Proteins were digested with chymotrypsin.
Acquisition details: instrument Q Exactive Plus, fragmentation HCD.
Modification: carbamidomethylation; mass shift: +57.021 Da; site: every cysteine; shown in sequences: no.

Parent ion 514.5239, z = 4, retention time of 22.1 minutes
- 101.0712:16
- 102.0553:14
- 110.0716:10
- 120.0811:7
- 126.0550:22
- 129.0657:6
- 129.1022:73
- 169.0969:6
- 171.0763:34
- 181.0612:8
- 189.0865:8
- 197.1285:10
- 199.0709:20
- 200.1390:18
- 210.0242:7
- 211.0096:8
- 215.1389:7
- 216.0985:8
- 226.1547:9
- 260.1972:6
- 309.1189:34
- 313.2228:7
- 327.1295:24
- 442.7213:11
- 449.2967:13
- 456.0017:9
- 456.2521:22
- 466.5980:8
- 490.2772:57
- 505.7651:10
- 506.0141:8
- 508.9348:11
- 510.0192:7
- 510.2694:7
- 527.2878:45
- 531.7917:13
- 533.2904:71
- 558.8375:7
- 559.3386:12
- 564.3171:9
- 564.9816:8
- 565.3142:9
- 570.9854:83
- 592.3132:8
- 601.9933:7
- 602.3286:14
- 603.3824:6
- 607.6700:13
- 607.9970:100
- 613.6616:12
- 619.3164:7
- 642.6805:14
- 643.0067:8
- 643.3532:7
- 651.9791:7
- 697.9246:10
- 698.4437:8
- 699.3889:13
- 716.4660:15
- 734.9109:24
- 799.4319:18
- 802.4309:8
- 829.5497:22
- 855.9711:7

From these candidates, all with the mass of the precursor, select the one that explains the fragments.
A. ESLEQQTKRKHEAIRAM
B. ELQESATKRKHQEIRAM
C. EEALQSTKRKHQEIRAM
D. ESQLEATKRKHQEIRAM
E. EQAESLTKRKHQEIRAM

Selected: D, ESQLEATKRKHQEIRAM.

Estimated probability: 99%
What each peak is: imm. Q (101.0712) | a1+ (102.0553) | imm. H (110.0716) | a2+ (189.0865) | b2-H2O+ (199.0709) | b3-H2O+ (327.1295) | y7++ (442.7213) | y11+++ (466.5980) | y4+ (490.2772) | precursor-H2O++++ (510.0192) | precursor-NH3++++ (510.2694) | internal-QEIR (527.2878) | y13+++ (533.2904) | y14+++ (570.9854) | y15+++ (613.6616) | y5+ (619.3164) | y16+++ (642.6805) | y11++ (699.3889) | y12++ (734.9109) | y13++ (799.4319) | y14++ (855.9711)